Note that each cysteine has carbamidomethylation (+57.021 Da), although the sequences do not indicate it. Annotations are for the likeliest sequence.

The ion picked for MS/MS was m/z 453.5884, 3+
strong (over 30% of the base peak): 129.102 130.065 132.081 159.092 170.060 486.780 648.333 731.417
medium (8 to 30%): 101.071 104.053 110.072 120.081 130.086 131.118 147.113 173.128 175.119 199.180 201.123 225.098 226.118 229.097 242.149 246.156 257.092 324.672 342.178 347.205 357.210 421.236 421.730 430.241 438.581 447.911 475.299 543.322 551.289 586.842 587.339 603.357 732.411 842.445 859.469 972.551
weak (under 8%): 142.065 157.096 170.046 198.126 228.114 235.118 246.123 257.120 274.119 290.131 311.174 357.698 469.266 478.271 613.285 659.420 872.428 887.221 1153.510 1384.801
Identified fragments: 175.12 y1 | 246.16 y2 | 347.21 y3 | 475.30 y4 | 603.36 y5 | 731.42 y6 | 859.47 y7 | 430.24 y7 2+ | 972.55 y8 | 486.78 y8 2+ | 543.32 y9 2+ | 586.84 y10 2+ | 274.12 b2 | 357.21 y6-H2O 2+ | 357.70 y6-NH3 2+ | 842.45 y7-NH3 | 421.24 y7-H2O 2+ | 421.73 y7-NH3 2+ | 478.27 y8-NH3 2+ | 246.12 a2 | 447.91 parent-NH3 3+ | 101.07 immonium Q | 159.09 immonium W | 587.34 y10 2+ isotope
Assignment: WSLLQQQKTAR, 0.99
PTMs: none
Molecular formula: C60H99N19O17
Calculated mass: 1357.7466 Da
Error: -2.4 ppm
Bonds covered: 10 of 10
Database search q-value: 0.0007
Protein match: Keratin, type II cytoskeletal 8 (KRT8, P05787)
Position in protein: 123-133
Order not fixed by the main ion series: none

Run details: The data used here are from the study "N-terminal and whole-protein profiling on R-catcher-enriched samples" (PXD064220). The sample under study is from Homo sapiens. The peptides result from digestion with trypsin. These are HCD spectra acquired on Q Exactive.